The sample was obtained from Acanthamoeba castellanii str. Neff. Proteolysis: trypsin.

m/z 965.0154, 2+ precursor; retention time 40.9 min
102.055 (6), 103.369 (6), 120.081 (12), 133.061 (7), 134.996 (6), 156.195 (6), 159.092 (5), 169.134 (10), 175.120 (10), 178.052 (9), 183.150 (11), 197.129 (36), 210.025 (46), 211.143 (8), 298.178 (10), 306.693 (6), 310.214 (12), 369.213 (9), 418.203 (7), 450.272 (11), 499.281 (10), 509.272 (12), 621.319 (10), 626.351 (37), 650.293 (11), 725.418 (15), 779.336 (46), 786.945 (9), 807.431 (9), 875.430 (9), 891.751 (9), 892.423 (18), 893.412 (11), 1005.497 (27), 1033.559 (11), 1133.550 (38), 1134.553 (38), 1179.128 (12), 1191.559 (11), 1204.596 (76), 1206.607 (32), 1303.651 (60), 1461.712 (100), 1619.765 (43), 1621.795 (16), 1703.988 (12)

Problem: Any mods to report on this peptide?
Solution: No, there is none to report.

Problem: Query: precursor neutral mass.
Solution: By the relation M = (m/z − 1.00728) × 2, M is 1928.016 Da.

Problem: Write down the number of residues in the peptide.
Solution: 19 amino acid residues.

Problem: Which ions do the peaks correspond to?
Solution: y1 (175.12), y4 (418.20), y6 (650.29), y7 (779.34), y8 (892.42), y9 (1005.50), y10 (1133.55), y11 (1204.60), y12 (1303.65), y14 (1461.71), b2 (197.13), b3 (310.21), b7 (626.35), b8 (725.42), b5-18 (450.27), a2 (169.13), internal PI-28 (183.15), internal PI (211.14), internal PIS (298.18), internal PISA (369.21), immonium E (102.06), y10 isotope (1134.55)

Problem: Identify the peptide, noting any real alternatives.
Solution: VPISASAVAQLIETMGADR [fairly high, 90%]

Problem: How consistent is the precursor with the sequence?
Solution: Calculation gives m/z 965.0091, hence an error of +6.5 ppm.

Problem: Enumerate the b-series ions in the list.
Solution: b2, b3, b7 and b8.